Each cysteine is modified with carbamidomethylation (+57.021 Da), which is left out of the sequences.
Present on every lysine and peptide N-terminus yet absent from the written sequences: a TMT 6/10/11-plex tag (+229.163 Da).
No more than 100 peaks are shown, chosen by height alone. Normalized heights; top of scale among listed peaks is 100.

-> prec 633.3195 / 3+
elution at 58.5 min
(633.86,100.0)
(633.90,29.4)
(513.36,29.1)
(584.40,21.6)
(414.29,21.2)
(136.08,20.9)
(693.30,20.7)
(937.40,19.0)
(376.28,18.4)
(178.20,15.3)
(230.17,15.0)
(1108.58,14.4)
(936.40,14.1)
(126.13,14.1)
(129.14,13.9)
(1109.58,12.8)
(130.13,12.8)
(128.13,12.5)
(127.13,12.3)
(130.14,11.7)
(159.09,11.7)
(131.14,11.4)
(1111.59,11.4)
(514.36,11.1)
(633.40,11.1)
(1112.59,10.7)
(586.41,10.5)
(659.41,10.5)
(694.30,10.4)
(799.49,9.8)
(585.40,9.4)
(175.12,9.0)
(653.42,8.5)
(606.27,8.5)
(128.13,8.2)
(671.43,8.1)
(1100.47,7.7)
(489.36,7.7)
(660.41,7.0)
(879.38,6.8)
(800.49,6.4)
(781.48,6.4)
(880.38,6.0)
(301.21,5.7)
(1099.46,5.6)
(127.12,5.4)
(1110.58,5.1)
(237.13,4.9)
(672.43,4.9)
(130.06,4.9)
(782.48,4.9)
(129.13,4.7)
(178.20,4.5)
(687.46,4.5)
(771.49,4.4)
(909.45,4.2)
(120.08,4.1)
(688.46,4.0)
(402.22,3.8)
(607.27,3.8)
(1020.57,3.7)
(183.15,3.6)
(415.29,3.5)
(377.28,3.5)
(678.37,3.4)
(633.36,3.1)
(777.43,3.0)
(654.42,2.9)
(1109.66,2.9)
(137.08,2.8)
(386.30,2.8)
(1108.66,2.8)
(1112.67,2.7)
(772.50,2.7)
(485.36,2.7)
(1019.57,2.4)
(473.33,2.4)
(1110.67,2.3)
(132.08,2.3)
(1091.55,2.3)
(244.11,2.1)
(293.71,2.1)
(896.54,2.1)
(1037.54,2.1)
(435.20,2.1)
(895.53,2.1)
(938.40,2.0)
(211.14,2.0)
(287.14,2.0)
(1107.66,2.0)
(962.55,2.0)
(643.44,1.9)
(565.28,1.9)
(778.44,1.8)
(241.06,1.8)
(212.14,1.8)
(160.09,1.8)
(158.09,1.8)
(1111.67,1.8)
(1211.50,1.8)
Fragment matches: 513.36 -> b3+; 584.40 -> b4+; 414.29 -> b2+; 136.08 -> imm. Y; 693.30 -> y6+; 230.17 -> cleaved tag; 936.40 -> y8+; 126.13 -> tag reporter; 129.14 -> tag reporter; 130.13 -> tag reporter; 128.13 -> tag reporter; 127.13 -> tag reporter; 130.14 -> tag reporter; 159.09 -> imm. W; 131.14 -> tag reporter; 514.36 -> b3+ isotope; 694.30 -> y6+ isotope; 799.49 -> b6+; 585.40 -> b4+ isotope; 175.12 -> y1+; 653.42 -> b5-H2O+; 606.27 -> y5+; 128.13 -> tag reporter; 671.43 -> b5+; 879.38 -> y7+; 800.49 -> b6+ isotope; 781.48 -> b6-H2O+; 880.38 -> y7+ isotope; 301.21 -> b1+; 1099.46 -> y9+; 127.12 -> tag reporter; 672.43 -> b5+ isotope; 782.48 -> b6-H2O+ isotope; 129.13 -> tag reporter; 771.49 -> a6+; 607.27 -> y5+ isotope; 415.29 -> b2+ isotope; 654.42 -> b5-H2O+ isotope; 137.08 -> imm. Y isotope; 386.30 -> a2+; 772.50 -> a6+ isotope; 485.36 -> a3+; 1019.57 -> b8+; 244.11 -> GW internal; 435.20 -> y3+; 287.14 -> y2-NH3+; 962.55 -> b7+; 643.44 -> a5+; 160.09 -> imm. W isotope; 158.09 -> y1-NH3+
Rank 1: ALVASQYGWSGNMER
Match confidence: almost certain
PTMs: only the fixed ones
Elemental formula: C80[13C]4H129N22[15N]O25S
Calculated monoisotopic mass: 1896.9355 Da
Precursor mass error: +0.6 ppm
Explained intensity: 52%
Backbone bonds with an ion: 12 of 14
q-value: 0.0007
Termini: one end was not made by the enzyme
Order not shown by the fragments: G11-N12, M13-E14

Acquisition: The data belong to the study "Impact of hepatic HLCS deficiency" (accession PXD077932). The sample originates from Mus musculus. Recorded for this sample: run type: fraction series; material: liver; genotype: Hlcs floxed; time: 24 h fasted; tmt mix: eGFP-injected control and iCre-injected Hlcs liver knockout; fraction: 8. The sample was digested using trypsin. Precursors were fragmented using HCD; instrument: Orbitrap Fusion Lumos.